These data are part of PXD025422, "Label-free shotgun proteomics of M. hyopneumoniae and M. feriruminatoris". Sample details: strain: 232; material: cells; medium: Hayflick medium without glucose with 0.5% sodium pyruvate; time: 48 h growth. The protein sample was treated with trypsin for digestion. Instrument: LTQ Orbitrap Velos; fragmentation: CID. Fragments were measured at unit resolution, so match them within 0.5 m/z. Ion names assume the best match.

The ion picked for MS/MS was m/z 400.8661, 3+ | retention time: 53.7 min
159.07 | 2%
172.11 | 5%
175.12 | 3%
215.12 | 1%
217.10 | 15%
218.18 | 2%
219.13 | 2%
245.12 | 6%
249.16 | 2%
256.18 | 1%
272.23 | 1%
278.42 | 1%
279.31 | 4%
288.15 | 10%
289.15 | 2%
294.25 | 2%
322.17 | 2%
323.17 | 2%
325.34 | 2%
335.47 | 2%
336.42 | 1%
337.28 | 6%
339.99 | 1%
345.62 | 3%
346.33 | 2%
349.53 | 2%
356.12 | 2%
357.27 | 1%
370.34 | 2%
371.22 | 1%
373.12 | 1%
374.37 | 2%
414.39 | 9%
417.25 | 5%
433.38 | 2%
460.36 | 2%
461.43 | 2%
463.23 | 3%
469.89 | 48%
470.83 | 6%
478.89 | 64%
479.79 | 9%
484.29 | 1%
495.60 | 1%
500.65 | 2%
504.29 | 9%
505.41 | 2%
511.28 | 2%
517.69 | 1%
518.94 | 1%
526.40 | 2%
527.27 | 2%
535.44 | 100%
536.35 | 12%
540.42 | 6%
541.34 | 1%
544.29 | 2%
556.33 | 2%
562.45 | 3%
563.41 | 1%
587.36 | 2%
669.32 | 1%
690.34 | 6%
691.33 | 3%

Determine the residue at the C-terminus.
Arginine, written R.

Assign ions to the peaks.
175.12 y1 +R, 288.15 y2 +I, 417.25 y3 +E, 504.29 y4 +S, 690.34 y5 +W, 345.62 y5(2+), 414.39 y6(2+) +H, 478.89 y7(2+) +E, 535.44 y8(2+) +I, 245.12 b2 +MI, 511.28 b4 +EH, 469.89 y7-H2O(2+), 217.10 a2, 505.41 y4+i, 691.33 y5+i

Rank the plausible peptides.
1. MIEHWSEIR, probability 99%